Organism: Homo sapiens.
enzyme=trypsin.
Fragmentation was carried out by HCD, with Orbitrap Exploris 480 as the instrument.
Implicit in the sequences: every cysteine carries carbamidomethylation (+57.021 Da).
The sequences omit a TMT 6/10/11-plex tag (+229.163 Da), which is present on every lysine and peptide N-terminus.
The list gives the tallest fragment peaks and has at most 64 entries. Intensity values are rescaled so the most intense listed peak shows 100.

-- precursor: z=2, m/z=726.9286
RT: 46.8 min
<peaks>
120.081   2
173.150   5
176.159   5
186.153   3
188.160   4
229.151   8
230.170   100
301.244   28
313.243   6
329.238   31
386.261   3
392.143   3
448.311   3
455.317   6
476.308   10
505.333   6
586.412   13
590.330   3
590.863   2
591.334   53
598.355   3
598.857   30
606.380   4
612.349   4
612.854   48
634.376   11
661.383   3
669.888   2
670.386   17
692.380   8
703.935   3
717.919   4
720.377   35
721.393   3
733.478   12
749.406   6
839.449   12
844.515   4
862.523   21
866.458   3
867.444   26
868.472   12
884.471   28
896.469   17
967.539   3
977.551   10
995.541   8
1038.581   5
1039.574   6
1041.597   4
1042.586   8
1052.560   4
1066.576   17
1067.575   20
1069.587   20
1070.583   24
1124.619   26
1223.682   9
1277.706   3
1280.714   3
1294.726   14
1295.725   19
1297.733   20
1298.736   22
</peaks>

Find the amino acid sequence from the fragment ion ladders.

Precursor at m/z 726.9286 and 2+, hence neutral mass 1451.843 Da.

y ions: C-terminus first, starting mass water plus a proton (19.018):
y2 229.151: +210.133 = a gap that fits L/I + P (order open)
y3 586.412: +357.261 = K(+229.16)
y4 733.478: +147.066 = F
y5 862.523: +129.045 = E
y6 977.551: +115.028 = D
y7 1124.619: +147.068 = F
Last y ion to whole peptide (MH+): 328.23 = V with the terminal +229.16

b series, N-terminal residue first, counted from a proton (1.007):
b1 329.238: +328.231 = V with the terminal +229.16
b2 476.308: +147.070 = F
b3 591.334: +115.026 = D
b4 720.377: +129.043 = E
b5 867.444: +147.067 = F
Remaining mass between the last b ion and MH+ - H2O: 567.40 = residues not identified by this step

These steps get as far as VFDEFK<gap 210.133>, leaving the gaps open.

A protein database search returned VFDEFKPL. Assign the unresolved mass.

210.133 = PL (calculated 210.137)
Peptide mass: 1451.843 Da (calculated).

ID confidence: 99%
Matched peaks: 229.151 (y2), 586.412 (y3), 733.478 (y4), 862.523 (y5), 977.551 (y6), 1124.619 (y7), 329.238 (b1), 476.308 (b2), 591.334 (b3), 720.377 (b4), 867.444 (b5), 612.854 (b6²⁺), 661.383 (b7²⁺), 844.515 (y5-H2O), 301.244 (a1), 448.311 (a2), 692.380 (a4), 839.449 (a5), 717.919 (parent-H2O²⁺), 392.143 (int(FDE)), 634.376 (int(EFK)), 749.406 (int(DEFK)), 120.081 (imm F), 230.170 (whole tag)